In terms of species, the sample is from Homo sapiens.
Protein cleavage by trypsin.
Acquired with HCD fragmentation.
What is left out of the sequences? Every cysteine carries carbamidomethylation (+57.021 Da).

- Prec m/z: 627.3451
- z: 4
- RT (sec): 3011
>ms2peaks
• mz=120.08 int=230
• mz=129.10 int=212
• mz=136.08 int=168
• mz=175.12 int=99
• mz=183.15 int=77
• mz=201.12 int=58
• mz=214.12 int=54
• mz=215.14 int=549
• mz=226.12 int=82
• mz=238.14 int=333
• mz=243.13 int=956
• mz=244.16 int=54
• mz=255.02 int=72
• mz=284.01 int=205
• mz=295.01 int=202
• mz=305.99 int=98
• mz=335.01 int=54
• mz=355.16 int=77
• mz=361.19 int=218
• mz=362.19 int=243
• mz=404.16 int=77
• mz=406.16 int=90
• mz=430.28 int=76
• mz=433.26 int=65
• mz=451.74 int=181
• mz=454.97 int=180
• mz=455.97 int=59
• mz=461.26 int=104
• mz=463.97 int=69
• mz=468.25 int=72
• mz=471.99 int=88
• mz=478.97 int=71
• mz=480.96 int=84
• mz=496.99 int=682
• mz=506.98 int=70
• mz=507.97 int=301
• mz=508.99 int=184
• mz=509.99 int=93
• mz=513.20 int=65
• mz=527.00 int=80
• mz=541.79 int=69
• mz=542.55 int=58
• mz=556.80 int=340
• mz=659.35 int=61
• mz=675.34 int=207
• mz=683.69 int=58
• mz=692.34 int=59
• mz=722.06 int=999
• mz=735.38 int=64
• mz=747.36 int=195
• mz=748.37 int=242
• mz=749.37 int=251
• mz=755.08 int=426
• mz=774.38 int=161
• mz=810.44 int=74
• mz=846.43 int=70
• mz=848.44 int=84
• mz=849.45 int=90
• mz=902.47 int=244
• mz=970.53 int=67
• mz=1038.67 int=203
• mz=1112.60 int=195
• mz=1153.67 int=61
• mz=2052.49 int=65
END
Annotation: y1 at 175.12, y4 at 430.28, y6 at 659.35, y7 at 774.38, y8 at 902.47, y8++ at 451.74, y10 at 1112.60, y10++ at 556.80, y19+++ at 722.06, y19++++ at 541.79, y20+++ at 755.08, b2 at 243.13, a2 at 215.14, int(PQE) at 355.16, int(PQEI) at 468.25
Sequences that fit:
- LEVPQEIKDVIEPIKDNDAAIR picked at isotope +1 [good, 90%]
PTMs: none | Calculated mass: 2504.3486 Da | Species: Homo sapiens | Precursor neutral mass: 2505.351 Da (M+1 peak) | Residues whose order the peaks leave open: L1-E2, P4-E12, P13-I14, N17-D18, A19-I21